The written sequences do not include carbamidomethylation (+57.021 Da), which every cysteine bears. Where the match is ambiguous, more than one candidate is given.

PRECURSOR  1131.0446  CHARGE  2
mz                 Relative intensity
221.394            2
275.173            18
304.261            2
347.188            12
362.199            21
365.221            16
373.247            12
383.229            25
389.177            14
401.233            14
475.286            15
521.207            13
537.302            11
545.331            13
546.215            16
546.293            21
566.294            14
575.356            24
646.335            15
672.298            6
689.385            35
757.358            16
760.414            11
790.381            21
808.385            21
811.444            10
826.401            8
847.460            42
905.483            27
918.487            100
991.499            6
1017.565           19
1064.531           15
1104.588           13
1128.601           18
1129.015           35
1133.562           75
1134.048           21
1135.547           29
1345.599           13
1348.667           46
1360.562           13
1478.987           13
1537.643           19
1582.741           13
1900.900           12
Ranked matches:
#1 TVSIYDFSEDSVASADVISGAK, probability 0.99
Formula: C98H153N23O38 | Error: -0.0 ppm | Matched intensity: 46% | Bonds covered: 13 of 21 | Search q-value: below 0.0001 | Residues whose order the peaks leave open: T1-I4, Y5-D6, E9-D10, D16-V17, G20-K22
Assignments: 275.173 is y(3)+, 362.199 is y(4)+, 475.286 is y(5)+, 689.385 is y(7)+, 760.414 is y(8)+, 847.460 is y(9)+, 918.487 is y(10)+, 1017.565 is y(11)+, 1104.588 is y(12)+, 1348.667 is y(14)+, 1582.741 is y(16)+, 401.233 is b(4)+, 826.401 is b(7)+, 383.229 is b(4)-H2O+, 546.293 is b(5)-H2O+, 808.385 is b(7)-H2O+, 373.247 is a(4)+

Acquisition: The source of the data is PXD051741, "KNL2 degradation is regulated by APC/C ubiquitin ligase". The sample under study is from Arabidopsis thaliana. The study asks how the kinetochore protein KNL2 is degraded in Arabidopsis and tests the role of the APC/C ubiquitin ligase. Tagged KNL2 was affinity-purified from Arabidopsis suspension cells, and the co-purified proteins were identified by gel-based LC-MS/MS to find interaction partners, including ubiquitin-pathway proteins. Sample conditions: extract: IgG bead affinity purification, in-gel tryptic digest. Protease: trypsin. The peptides were measured on maXis.